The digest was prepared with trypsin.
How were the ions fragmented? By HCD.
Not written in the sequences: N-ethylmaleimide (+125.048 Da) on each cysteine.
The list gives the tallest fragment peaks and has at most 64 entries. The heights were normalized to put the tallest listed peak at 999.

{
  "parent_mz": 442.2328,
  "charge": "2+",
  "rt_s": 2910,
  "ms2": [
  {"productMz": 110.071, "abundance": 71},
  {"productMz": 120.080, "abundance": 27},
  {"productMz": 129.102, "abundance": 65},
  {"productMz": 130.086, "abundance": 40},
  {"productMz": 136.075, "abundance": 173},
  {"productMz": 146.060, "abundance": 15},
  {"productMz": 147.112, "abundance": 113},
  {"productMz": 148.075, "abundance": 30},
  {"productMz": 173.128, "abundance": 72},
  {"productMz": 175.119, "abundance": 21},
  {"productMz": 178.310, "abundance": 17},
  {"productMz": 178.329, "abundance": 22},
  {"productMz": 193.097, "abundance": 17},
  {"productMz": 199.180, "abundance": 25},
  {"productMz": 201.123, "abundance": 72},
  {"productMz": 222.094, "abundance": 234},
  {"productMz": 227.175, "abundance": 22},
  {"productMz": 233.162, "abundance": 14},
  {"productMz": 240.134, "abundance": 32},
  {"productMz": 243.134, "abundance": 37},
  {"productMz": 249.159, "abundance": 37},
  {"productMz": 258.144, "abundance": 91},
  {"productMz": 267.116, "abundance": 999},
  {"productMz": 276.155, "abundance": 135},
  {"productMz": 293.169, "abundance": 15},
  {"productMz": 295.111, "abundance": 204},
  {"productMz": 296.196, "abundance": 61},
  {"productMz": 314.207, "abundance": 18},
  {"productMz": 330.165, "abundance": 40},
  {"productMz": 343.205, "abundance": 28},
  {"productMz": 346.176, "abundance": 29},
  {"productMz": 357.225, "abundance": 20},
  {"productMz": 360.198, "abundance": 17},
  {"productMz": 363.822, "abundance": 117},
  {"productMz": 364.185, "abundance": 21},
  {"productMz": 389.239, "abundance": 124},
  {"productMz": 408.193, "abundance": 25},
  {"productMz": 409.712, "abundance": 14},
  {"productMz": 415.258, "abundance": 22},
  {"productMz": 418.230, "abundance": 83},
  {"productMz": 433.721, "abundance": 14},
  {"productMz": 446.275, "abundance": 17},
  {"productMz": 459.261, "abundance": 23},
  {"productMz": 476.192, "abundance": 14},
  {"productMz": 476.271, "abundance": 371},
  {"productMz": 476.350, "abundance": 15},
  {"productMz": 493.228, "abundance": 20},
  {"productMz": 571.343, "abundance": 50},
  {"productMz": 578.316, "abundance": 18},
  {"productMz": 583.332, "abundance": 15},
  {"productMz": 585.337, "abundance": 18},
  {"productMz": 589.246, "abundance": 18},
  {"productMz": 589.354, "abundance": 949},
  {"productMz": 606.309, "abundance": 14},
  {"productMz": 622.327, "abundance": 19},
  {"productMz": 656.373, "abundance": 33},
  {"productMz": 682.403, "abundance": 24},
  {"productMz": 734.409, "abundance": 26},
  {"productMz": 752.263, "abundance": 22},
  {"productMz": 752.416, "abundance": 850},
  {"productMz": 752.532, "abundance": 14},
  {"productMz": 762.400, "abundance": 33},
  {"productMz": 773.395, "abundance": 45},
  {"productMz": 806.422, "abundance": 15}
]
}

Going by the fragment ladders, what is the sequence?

The precursor ion at m/z 442.2328 carries charge 2+, so its neutral mass is 882.451 Da.

Series: y; read from: C-terminus; start: water plus a proton (19.018):
y1 147.112: +128.094 = K
y2 276.155: +129.043 = E
y3 389.239: +113.084 = L/I
y4 476.271: +87.032 = S
y5 589.354: +113.083 = L/I
y6 752.416: +163.062 = Y
Delta (MH+ - last y): 131.04 = M

We read the b series from the N-terminus, starting from a proton (1.007):
b2 295.111: +294.104 = a mass that would fit F + M(+15.99), or M + Y
b3 408.193: +113.082 = L/I

Matched peptide: MYLSLEK. Calculated mass: 882.452 Da. The steps do not tell L from I, so the letters chosen there are not shown by the ladders.

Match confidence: firm
Peaks accounted for:
a2 267.116
y5 589.354
y6 752.416
y4 476.271
b2 295.111
immonium Y 136.075
y2 276.155
y3 389.239
y1 147.112
y2-18 258.144
internal LS 201.123
internal LS-28 173.128
y1-18 129.102
internal LSL-18 296.196
y5-18 571.343
y1-17 130.086
internal SLE 330.165
internal LE 243.134
internal YLS-18 346.176
y6-18 734.409
b3 408.193
internal YLS 364.185
internal LSL 314.207
parent-17(2+) 433.721